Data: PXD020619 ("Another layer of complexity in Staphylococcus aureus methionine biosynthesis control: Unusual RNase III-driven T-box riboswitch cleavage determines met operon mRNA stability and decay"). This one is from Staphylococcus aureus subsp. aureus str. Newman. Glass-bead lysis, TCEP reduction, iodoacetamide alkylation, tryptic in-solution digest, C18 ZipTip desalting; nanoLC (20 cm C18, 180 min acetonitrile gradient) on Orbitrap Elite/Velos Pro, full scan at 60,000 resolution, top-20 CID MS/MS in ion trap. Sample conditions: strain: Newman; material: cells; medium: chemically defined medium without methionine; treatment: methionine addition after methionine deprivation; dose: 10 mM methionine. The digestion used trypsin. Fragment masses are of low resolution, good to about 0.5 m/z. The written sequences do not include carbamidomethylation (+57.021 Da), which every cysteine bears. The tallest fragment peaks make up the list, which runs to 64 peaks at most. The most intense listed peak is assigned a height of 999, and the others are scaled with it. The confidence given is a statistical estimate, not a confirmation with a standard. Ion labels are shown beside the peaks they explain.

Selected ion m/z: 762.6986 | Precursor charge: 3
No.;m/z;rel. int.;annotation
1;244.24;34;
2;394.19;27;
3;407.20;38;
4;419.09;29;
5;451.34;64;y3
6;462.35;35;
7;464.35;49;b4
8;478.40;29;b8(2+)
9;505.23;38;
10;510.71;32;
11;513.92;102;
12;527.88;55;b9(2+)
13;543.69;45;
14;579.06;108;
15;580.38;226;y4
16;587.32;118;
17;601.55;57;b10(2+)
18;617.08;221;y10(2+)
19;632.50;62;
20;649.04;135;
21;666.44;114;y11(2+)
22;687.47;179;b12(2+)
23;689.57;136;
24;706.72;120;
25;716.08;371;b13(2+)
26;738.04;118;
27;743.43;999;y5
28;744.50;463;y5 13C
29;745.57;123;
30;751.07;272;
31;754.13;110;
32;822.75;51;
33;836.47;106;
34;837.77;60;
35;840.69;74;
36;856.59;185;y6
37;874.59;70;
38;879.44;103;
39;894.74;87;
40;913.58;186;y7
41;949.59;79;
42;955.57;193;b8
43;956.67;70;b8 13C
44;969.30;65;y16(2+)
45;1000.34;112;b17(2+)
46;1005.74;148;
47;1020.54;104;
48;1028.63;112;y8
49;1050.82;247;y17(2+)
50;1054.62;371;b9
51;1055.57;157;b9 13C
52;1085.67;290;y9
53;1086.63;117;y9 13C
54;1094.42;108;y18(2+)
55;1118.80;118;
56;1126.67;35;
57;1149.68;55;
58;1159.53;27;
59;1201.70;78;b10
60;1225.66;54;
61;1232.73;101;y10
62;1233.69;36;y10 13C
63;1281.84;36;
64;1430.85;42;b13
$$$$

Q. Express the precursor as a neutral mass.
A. Neutral mass: 2285.074 Da; formula: (m/z − 1.00728) × 3.

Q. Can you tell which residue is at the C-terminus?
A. R (arginine).

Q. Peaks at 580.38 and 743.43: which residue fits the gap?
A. The distance between the peaks is 163.05, which fits the residue mass of tyrosine (Y), 163.06.

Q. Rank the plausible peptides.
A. {"VSYNDRGYVFGDGIYEYIR": 0.99}

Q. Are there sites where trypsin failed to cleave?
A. The chain stayed uncut after R6, which makes 1.

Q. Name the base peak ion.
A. m/z 743.43 corresponds to y5, i.e. the last 5 residues (YEYIR), charge 1+.